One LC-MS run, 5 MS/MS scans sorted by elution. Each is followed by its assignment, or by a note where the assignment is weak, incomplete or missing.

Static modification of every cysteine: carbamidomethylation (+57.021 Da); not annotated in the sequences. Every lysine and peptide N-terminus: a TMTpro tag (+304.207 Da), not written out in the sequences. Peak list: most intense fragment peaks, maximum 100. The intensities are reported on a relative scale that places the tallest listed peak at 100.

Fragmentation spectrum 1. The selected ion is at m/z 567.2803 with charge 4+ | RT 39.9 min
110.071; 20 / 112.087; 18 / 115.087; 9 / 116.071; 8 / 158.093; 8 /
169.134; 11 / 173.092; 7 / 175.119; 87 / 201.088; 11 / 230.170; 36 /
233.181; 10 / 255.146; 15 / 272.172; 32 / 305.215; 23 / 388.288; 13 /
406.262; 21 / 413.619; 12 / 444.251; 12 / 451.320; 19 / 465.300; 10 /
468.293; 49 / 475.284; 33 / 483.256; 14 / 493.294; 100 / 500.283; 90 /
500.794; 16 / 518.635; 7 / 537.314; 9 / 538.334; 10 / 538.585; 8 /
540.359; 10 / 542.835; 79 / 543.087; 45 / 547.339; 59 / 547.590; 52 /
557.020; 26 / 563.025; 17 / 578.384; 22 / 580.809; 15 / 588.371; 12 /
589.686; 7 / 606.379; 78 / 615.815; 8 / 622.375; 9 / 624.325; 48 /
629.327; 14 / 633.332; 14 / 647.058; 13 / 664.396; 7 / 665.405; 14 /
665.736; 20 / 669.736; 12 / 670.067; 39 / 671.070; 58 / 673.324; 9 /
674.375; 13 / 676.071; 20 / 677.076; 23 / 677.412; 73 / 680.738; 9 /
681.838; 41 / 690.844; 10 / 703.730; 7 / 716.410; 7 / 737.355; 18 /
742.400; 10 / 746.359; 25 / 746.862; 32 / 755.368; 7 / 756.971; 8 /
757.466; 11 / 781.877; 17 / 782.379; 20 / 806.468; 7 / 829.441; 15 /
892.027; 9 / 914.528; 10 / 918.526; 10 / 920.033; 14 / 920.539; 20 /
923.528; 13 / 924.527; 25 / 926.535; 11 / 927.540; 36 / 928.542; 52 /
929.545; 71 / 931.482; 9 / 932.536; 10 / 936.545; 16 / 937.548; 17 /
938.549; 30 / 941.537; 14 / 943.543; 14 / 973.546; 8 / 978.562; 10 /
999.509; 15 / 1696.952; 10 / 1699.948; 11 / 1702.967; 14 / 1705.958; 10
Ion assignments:
* 110.07 = imm H
* 112.09 = imm R-NH3
* 158.09 = y1-NH3
* 175.12 = y1
* 255.15 = y2-NH3
* 272.17 = y2
* 305.22 = cleaved tag
* 406.26 = b1
* 444.25 = y8-H3PO4++
* 465.30 = a2
* 468.29 = y4
* 475.28 = b2-H2O
* 493.29 = b2
* 500.79 = y9-H3PO4++
* 537.31 = y5-H3PO4
* 563.03 = precursor-NH3++++
* 578.38 = a3
* 580.81 = y10-H3PO4++
* 588.37 = b3-H2O
* 606.38 = b3
* 624.33 = y11-H3PO4++
* 674.38 = y6-H3PO4
* 677.41 = b4
* 681.84 = y12-H3PO4++
* 746.36 = y13-H3PO4++
* 746.86 = y13-H3PO4++ M+1
* 781.88 = y14-H3PO4++
* 782.38 = y14-H3PO4++ M+1
Best candidate: TSLAEDSCLGRHS(+79.97)PVPR
Match confidence: confident, 99%
Precursor error: +1.0 ppm
Protein match: Nuclear factor of activated T-cells, cytoplasmic 2 (NFATC2, Q13469)
Species: Homo sapiens

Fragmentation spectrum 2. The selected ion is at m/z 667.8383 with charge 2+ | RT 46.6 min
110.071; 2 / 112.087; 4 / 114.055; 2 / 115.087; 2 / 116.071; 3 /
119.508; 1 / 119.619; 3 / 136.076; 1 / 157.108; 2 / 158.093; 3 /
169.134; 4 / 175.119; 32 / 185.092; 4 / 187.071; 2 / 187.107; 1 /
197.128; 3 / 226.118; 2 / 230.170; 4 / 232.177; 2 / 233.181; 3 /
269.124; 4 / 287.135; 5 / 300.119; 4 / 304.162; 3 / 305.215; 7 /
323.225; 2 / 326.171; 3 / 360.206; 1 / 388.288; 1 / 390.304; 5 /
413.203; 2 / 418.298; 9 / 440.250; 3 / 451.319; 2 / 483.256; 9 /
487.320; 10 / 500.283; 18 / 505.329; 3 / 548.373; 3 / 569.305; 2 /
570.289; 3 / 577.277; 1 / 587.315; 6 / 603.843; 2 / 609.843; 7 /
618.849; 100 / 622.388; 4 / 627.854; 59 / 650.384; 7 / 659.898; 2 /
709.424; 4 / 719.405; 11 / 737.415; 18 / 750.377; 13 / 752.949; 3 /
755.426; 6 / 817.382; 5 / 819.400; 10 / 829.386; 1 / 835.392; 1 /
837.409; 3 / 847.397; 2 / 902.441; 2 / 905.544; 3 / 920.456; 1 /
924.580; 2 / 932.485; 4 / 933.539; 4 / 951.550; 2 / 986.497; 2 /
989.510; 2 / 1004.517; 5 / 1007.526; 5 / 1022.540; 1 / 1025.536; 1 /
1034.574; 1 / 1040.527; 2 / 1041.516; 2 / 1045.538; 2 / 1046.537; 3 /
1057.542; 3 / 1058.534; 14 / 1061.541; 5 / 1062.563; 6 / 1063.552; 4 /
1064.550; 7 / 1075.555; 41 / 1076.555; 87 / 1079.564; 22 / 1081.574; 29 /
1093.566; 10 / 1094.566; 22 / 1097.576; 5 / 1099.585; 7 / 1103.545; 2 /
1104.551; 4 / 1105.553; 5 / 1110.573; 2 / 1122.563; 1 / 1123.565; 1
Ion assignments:
* 112.09 = imm R-NH3
* 136.08 = imm Y
* 157.11 = y1-H2O
* 158.09 = y1-NH3
* 175.12 = y1
* 287.14 = y2-NH3
* 304.16 = y2
* 305.22 = cleaved tag
* 326.17 = internal-PVE
* 390.30 = a1
* 413.20 = internal-SPVE
* 418.30 = b1
* 483.26 = y4-NH3
* 487.32 = b2-H3PO4
* 500.28 = y4
* 569.31 = y5-H2O
* 570.29 = y5-NH3
* 587.32 = y5
* 618.85 = precursor-H3PO4++
* 650.38 = b3-H3PO4
* 737.42 = b4-H3PO4
* 750.38 = y6
* 817.38 = b4-H2O
* 819.40 = y7-H3PO4
* 835.39 = b4
* 933.54 = b6-H3PO4
Best candidate: LS(+79.97)YSPVER
Match confidence: confident, 99%
Precursor error: +1.3 ppm
Protein match: Serine/arginine repetitive matrix protein 2 (SRRM2, Q9UQ35)
Species: Homo sapiens

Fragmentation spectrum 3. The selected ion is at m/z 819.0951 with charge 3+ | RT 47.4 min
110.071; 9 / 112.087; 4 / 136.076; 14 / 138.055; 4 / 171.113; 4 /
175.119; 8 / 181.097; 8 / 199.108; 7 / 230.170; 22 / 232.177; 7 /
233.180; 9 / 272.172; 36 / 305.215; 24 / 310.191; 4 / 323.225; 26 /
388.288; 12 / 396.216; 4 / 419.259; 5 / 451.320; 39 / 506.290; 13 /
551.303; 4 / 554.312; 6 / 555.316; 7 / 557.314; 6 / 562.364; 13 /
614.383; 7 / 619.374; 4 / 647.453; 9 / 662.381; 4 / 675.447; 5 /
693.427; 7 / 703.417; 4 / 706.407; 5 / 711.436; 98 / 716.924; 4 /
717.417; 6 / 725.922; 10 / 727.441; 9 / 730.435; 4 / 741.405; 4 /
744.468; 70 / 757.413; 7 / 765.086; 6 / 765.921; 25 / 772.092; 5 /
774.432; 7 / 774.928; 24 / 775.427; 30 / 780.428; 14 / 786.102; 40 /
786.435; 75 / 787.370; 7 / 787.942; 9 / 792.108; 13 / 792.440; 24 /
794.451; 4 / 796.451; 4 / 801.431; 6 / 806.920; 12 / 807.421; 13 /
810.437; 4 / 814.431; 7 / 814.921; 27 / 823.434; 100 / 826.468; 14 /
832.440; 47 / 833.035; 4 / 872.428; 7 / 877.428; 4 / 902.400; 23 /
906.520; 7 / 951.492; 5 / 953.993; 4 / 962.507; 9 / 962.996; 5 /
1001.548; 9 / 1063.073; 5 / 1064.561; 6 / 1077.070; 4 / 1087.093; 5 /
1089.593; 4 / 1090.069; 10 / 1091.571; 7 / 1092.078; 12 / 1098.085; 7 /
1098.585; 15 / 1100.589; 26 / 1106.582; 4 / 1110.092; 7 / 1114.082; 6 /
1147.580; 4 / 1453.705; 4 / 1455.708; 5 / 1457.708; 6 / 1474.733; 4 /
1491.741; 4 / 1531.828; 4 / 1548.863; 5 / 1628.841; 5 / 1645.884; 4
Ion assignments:
* 112.09 = imm R-NH3
* 136.08 = imm Y
* 305.22 = cleaved tag
* 451.32 = y1
* 562.36 = b2
* 614.38 = y2
* 647.45 = a3
* 675.45 = b3
* 693.43 = y3-H2O
* 711.44 = y3
* 744.47 = b4-H3PO4
* 765.92 = b11-H3PO4++
* 786.10 = precursor-H3PO4+++
* 786.44 = precursor-H3PO4+++ M+1
* 806.92 = y11++
* 807.42 = y11++ M+1
* 814.92 = b11++
* 823.43 = b12-H3PO4++
* 826.47 = y4
* 872.43 = b12++
* 1645.88 = b12-H3PO4
Best candidate: TRLS(+79.97)PPRASYDDPYK picked at isotope +1
Match confidence: probable, 90%
Protein match: RNA-binding protein 14 (RBM14, Q96PK6)
Species: Homo sapiens

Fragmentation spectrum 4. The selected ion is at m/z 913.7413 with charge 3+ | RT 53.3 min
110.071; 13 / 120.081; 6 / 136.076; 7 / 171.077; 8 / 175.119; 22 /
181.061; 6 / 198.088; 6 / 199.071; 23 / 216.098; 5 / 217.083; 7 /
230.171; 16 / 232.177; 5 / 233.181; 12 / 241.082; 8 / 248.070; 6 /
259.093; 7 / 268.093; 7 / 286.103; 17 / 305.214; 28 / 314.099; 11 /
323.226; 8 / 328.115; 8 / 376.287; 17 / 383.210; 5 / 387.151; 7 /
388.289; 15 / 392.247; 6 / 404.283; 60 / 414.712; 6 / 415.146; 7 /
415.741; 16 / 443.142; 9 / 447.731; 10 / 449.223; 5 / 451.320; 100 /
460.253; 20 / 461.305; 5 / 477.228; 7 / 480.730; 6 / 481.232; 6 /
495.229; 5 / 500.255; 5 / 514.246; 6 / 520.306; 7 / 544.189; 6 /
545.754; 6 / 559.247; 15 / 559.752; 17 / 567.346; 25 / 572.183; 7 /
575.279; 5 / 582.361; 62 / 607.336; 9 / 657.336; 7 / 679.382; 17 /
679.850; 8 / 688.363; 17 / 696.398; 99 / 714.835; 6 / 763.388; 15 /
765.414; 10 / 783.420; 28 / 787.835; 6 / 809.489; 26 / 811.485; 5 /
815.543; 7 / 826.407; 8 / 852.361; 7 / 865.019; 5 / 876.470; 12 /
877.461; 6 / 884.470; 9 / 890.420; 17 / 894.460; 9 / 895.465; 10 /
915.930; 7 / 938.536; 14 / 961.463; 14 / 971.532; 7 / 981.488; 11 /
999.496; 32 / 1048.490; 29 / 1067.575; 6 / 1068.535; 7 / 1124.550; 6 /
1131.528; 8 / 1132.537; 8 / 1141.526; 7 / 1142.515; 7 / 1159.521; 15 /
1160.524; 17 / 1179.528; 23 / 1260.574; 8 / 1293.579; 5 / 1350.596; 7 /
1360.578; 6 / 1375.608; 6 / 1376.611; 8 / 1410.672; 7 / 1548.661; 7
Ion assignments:
* 136.08 = imm Y
* 199.07 = internal-ES-H2O
* 217.08 = internal-ES
* 241.08 = internal-EE-H2O
* 248.07 = internal-SC
* 259.09 = internal-EE
* 305.21 = cleaved tag
* 376.29 = a1
* 404.28 = b1
* 451.32 = y1
* 567.35 = b2
* 582.36 = y2
* 679.38 = y3-NH3
* 765.41 = b4-H2O
* 783.42 = b4
* 809.49 = y4
* 894.46 = b5-H2O
* 895.47 = b5-H2O M+1
* 938.54 = y5
* 981.49 = b6-H2O
* 999.50 = b6
* 1067.58 = y6
* 1131.53 = a7
* 1132.54 = a7 M+1
* 1141.53 = b7-H2O
* 1159.52 = b7
* 1160.52 = b7 M+1
* 1260.57 = b8
* 1375.61 = b9
* 1376.61 = b9 M+1
Best candidate: VYESESCTDS(+79.97)EEELNMK picked at isotope +1
Match confidence: confident, 98%
Protein match: DNA polymerase delta subunit 3 (POLD3, Q15054)
Species: Homo sapiens

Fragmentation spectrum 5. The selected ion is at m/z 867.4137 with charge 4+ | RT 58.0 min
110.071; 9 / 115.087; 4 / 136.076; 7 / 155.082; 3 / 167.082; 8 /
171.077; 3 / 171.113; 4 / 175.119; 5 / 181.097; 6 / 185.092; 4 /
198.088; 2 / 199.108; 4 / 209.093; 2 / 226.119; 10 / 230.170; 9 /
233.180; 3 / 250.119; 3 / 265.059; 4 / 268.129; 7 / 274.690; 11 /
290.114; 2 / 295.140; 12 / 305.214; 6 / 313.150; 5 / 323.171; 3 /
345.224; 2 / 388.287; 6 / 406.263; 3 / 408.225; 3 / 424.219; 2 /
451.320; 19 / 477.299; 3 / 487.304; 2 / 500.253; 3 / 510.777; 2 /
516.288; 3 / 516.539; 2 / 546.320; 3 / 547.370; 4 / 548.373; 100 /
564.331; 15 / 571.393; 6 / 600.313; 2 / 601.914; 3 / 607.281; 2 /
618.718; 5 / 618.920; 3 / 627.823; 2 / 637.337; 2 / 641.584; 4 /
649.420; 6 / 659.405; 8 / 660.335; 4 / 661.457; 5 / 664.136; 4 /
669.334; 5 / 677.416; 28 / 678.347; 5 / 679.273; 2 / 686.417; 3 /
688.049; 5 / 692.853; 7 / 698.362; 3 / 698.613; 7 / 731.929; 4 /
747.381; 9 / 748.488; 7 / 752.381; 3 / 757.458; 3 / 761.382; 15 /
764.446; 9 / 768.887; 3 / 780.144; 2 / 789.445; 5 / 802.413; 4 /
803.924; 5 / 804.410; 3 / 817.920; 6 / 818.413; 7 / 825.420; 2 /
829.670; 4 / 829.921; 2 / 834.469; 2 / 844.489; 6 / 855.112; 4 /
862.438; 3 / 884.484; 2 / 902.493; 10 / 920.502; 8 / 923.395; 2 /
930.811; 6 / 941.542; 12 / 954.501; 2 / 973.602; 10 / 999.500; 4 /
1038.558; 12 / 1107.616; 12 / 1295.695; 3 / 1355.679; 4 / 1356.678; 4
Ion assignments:
* 136.08 = imm Y
* 274.69 = y2++
* 295.14 = internal-PQS-H2O
* 305.21 = cleaved tag
* 313.15 = internal-PQS
* 406.26 = b1
* 451.32 = y1
* 477.30 = b2
* 487.30 = y6++
* 546.32 = b3-H2O
* 548.37 = y2
* 564.33 = b3
* 649.42 = a4
* 659.41 = b4-H2O
* 661.46 = y3
* 677.42 = b4
* 748.49 = y4
* 764.45 = b5
* 920.50 = b7-H3PO4
* 973.60 = y6
Best candidate: TASISSS(+79.97)PSEGT(+79.97)PTVGSYGCTPQSLPK picked at isotope +2
Match confidence: unlikely, 20%
Not ruled out: TASISS(+79.97)SPSEGT(+79.97)PTVGSYGCTPQSLPK picked at isotope +2 (unlikely, 15%); TASISSS(+79.97)PSEGTPTVGSYGCT(+79.97)PQSLPK picked at isotope +2 (unlikely, 10%); TASISS(+79.97)SPSEGTPTVGSYGCT(+79.97)PQSLPK picked at isotope +2 (unlikely, 5%); something unlisted (possible, 50%)

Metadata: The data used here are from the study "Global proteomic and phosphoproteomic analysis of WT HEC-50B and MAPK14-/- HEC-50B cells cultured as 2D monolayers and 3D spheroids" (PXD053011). The origin of the sample is Homo sapiens. Recorded for this sample: strain: HEC-50B; material: cells; time: 12 days culture; extract: phosphopeptides (Fe-NTA enrichment); mixed conditions: wild type and MAPK14 knockout, 2D monolayer and 3D spheroid; fraction: 4. Peptides were produced with trypsin as the protease. Fragmentation: HCD; instrument: Orbitrap Exploris 480.